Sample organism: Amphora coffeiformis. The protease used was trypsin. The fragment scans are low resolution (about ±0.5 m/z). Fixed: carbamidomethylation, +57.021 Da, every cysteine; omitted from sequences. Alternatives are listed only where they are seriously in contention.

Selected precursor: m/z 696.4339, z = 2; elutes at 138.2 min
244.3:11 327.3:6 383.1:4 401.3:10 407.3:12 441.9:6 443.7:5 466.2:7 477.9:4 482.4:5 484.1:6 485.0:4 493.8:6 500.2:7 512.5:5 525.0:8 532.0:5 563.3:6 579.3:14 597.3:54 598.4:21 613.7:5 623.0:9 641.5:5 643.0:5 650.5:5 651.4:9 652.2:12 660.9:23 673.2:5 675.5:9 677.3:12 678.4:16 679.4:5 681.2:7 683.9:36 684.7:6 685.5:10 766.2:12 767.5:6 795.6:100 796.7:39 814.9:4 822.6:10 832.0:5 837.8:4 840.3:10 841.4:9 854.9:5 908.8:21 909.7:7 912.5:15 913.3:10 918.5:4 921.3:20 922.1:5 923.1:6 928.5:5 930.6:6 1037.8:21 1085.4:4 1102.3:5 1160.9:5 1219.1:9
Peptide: ALGLELPTPVLLR - 99%
Error: -1.1 ppm
Organism: Amphora coffeiformis
Precursor neutral mass: 1390.853 Da
Order not shown by the fragments: L2-L4, P7-P9, L11-R13
Ions assigned:
y3 401.3
y4 500.2
y7 795.6
y8 908.8
y9 1037.8
y12²⁺ 660.9
y4-H2O 482.4
y12-H2O²⁺ 652.2
b5-H2O 466.2
a4 327.3
a8 767.5
b6-H2O or y5-H2O 579.3
y5 or b6 597.3
y7 13C 796.7
y8 13C 909.7